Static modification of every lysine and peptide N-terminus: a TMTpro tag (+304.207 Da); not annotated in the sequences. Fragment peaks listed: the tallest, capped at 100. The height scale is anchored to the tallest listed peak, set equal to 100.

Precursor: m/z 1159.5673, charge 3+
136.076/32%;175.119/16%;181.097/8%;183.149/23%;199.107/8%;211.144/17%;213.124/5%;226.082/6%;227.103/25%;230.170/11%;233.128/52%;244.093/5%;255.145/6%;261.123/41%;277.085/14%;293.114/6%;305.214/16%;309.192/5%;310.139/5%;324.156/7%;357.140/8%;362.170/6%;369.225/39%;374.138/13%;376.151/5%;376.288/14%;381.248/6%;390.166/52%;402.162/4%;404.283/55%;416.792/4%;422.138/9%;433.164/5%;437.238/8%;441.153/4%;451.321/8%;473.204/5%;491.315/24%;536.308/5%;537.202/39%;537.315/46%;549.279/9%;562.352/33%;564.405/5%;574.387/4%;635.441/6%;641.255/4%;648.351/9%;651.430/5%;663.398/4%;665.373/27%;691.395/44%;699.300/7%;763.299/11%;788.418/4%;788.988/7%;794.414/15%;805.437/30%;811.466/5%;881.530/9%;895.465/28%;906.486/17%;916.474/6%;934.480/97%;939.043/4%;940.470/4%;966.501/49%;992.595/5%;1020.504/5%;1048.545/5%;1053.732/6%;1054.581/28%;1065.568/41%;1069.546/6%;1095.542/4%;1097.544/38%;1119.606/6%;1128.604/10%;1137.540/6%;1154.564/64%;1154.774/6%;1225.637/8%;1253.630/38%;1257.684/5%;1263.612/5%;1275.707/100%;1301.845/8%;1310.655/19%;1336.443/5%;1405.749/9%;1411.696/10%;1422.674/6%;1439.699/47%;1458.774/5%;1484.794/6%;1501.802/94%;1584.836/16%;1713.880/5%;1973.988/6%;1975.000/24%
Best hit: VSAENEYGVGEPYEM[+15.9949]PEPIVATEQPAPPR
Confidence in the match: high, 99%
Lower-ranked matches: n/a
Formula: C147[13C]7H235N35[15N]2O52S | Error: +0.7 ppm | Matched intensity: 84% | Bond coverage: 21 of 28 | Protein match: Titin (Ttn, A2ASS6) | Organism: Mus musculus | Order not fixed by the main ion series: P12-M15, P16-E17, P18-I19, P25-A26
Assigned peaks:
| m/z | ion |
|---|---|
| 136.076 | Imm-Y |
| 175.119 | y1+ |
| 183.149 | int(PI-CO) |
| 199.107 | int(EP-CO) |
| 211.144 | int(PI) |
| 226.082 | int(EN-H2O) |
| 227.103 | int(EP) |
| 233.128 | int(PY-CO) |
| 244.093 | int(EN) |
| 255.145 | y2-NH3+ |
| 261.123 | int(PY) |
| 277.085 | int(EM[+15.9949]) |
| 293.114 | int(EY) |
| 305.214 | tag ion |
| 324.156 | int(PEP) |
| 369.225 | y3+ |
| 374.138 | int(EM[+15.9949]P) |
| 376.288 | a1+ |
| 381.248 | int(PIVA) |
| 390.166 | int(EPY) |
| 402.162 | int(SAEN) |
| 404.283 | b1+ |
| 437.238 | int(PEPI) |
| 491.315 | b2+ |
| 536.308 | int(PEPIV) |
| 537.202 | int(PYEM[+15.9949]) |
| 537.315 | y5+ |
| 562.352 | b3+ |
| 648.351 | y6-NH3+ |
| 663.398 | a4+ |
| 665.373 | y6+ |
| 691.395 | b4+ |
| 763.299 | int(PYEM[+15.9949]PE) |
| 788.418 | b5-NH3+ |
| 794.414 | y7+ |
| 805.437 | b5+ |
| 895.465 | y8+ |
| 906.486 | a6+ |
| 916.474 | b6-H2O+ |
| 934.480 | b6+ |
| 966.501 | y9+ |
| 1048.545 | y10-NH3+ |
| 1065.568 | y10+ |
| 1069.546 | a7+ |
| 1097.544 | b7+ |
| 1137.540 | b8-NH3+ |
| 1154.564 | b8+ |
| 1225.637 | a9+ |
| 1253.630 | b9+ |
| 1257.684 | y12-H2O+ |
| 1275.707 | y12+ |
| 1310.655 | b10+ |
| 1411.696 | a11+ |
| 1422.674 | b11-NH3+ |
| 1439.699 | b11+ |
| 1501.802 | y14+ |
| 1584.836 | y15-CH4SO+ |
| 1713.880 | y16-CH4SO+ |
| 1973.988 | y18-CH4SO+ |

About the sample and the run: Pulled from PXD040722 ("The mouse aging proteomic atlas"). Sample origin: Mus musculus. The peptides result from digestion with trypsin. For these measurements the instrument was Orbitrap Fusion Lumos.